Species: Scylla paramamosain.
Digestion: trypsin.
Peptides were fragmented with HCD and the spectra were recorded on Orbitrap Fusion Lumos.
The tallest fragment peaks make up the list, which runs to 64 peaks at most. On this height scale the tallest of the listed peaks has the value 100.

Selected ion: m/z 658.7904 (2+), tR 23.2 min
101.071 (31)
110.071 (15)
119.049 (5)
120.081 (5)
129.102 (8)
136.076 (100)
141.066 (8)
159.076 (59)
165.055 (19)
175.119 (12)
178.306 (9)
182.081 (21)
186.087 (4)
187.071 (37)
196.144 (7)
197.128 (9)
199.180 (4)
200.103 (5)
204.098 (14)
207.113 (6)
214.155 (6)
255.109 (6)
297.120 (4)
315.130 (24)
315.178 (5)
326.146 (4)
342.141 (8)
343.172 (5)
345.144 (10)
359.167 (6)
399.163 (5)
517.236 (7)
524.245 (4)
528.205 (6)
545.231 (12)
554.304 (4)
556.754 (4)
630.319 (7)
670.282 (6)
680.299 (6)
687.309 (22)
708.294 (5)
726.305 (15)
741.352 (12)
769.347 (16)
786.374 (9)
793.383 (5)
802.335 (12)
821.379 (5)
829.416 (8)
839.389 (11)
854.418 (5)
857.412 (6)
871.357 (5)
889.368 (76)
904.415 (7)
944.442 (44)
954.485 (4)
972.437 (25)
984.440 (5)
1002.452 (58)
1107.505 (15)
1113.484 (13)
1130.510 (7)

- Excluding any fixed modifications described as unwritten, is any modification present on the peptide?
  No modification to report.

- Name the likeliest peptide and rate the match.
  DAQLSDRGEYY (0.99)

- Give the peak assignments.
  136.076 = imm. Y, 889.368 = y7, 159.076 = a2, 1002.452 = y8, 944.442 = a9, 187.071 = b2, 101.071 = imm. Q, 972.437 = b9, 315.130 = b3, 687.309 = y5, 182.081 = y1, 769.347 = b7-NH3, 1113.484 = y9-NH3, 802.335 = y6, 345.144 = y2, 786.374 = b7, 1130.510 = y9, 359.167 = internal SDR, 670.282 = y5-NH3, 200.103 = internal AQ, 871.357 = y7-H2O, 984.440 = y8-H2O, 343.172 = internal RGE, 297.120 = b3-H2O, 556.754 = y9-H2O²⁺

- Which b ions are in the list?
  b2, b3, b7 and b9.